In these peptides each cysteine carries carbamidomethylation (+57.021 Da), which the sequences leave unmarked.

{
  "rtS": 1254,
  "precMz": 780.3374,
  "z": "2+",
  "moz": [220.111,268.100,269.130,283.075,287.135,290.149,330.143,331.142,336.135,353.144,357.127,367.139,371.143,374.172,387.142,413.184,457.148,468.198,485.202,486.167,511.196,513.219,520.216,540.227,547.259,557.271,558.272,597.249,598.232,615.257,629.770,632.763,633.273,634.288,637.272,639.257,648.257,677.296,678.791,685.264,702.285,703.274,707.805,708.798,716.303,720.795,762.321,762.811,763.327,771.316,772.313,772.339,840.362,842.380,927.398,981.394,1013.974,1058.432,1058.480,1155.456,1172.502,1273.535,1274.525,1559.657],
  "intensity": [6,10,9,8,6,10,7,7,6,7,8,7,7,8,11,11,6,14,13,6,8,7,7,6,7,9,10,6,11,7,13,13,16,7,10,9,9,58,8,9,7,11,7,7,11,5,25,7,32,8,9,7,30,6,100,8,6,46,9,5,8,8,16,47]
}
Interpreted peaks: b4 287.135; y2 290.149; b6-NH3 485.202; b7-H2O 615.257; b7 633.273; y10++ 637.272; y5 677.296; y11-H2O++ 678.791; b8-H2O 702.285; b8-NH3 703.274; y12++ 716.303; parent-H2O++ 771.316; y6 840.362; y7 927.398; y8 1058.432; y9-NH3 1155.456; y9 1172.502; y10 1273.535; parent 1559.657
Best candidate: AGGTTNMSYNCLDR (very high, 99%)
Mods: only the fixed ones | Monoisotopic mass: 1558.6504 Da | Mass error: +6.3 ppm | Explained intensity: 50% | Bonds covered: 8 of 13 | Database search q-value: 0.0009 | Species: Chlamydomonas reinhardtii | Precursor neutral mass: 1558.660 Da | Peptide ends: one end was not made by the enzyme

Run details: The sample was obtained from Chlamydomonas reinhardtii. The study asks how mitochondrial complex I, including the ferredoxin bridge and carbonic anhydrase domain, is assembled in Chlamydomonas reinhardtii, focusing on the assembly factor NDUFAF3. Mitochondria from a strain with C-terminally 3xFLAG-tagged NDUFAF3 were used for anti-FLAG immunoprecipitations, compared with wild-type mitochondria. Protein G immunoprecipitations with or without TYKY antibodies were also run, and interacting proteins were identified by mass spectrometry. Conditions of this sample: material: purified mitochondria; extract: immunoprecipitation eluate. Proteolytic enzyme: trypsin. For these measurements the instrument was Q Exactive.